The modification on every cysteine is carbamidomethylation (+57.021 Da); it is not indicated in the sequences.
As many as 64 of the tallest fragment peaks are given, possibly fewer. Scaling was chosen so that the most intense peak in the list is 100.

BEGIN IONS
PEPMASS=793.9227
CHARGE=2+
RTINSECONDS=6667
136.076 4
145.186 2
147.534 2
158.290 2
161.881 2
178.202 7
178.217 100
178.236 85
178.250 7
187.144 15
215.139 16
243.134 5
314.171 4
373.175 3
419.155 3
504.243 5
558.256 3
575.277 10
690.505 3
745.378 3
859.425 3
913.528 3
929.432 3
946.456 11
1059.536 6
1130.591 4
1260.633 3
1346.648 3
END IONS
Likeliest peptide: TLLEAISNAVANQDK
Est. probability: 0.99
Formula: C67H115N19O25
Mass error: -0.2 ppm
Share of listed intensity explained: 28%
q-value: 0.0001
Residues the ladder does not order: T1-L2, L3-E4, A9-V10, N12-K15
Matched peaks:
- 504.243: y4
- 575.277: y5
- 745.378: y7
- 859.425: y8
- 946.456: y9
- 1059.536: y10
- 1130.591: y11
- 215.139: b2
- 373.175: y3-NH3
- 558.256: y5-NH3
- 929.432: y9-NH3
- 187.144: a2
- 314.171: int LEA

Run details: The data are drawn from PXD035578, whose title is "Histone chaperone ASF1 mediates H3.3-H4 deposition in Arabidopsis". Sampled organism(s): Arabidopsis thaliana. Co-immunoprecipitation of epitope-tagged ASF1 from young inflorescences; urea digestion with Lys-C and trypsin; C18 desalting; 140 min nano-LC gradient on an in-house ReproSil C18 column; Orbitrap Fusion/Lumos MS/MS. The sample: strain: Col-0; method: IP-MS, 140 min gradient, Orbitrap. The proteins were cleaved with trypsin. Precursors were fragmented using HCD.